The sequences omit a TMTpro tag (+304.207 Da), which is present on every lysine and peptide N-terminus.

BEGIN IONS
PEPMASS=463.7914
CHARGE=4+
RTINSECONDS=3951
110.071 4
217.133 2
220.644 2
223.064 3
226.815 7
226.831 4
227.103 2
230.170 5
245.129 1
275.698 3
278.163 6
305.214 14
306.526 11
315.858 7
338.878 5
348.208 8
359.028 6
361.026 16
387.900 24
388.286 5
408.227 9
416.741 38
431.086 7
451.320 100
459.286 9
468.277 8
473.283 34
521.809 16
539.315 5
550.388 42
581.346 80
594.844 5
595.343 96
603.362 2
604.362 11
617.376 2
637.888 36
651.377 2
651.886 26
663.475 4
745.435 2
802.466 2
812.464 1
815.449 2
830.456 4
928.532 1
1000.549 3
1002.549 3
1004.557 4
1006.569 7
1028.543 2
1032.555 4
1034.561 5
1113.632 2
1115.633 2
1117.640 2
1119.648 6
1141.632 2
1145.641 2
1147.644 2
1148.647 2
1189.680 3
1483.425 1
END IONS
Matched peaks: 451.320 = y1, 550.388 = y2, 275.698 = y2^2+, 663.475 = y3, 468.277 = b1, 539.315 = b2, 416.741 = b4^2+, 278.163 = b4^3+, 473.283 = b5^2+, 315.858 = b5^3+, 521.809 = b6^2+, 348.208 = b6^3+, 1189.680 = b7, 595.343 = b7^2+, 651.886 = b8^2+, 815.449 = b4-17, 408.227 = b4-17^2+, 928.532 = b5-17, 459.286 = precursor-18^4+, 217.133 = int PF-28, 245.129 = int PF, 110.071 = imm. H, 305.214 = cleaved tag
Possible peptides:
  YAHRIPFLVK (confidence 99%)
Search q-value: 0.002 | Neutral mass: 1851.136 Da | Order taken from the database: H3-R4

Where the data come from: Digested with trypsin. Instrument | Orbitrap Fusion Lumos.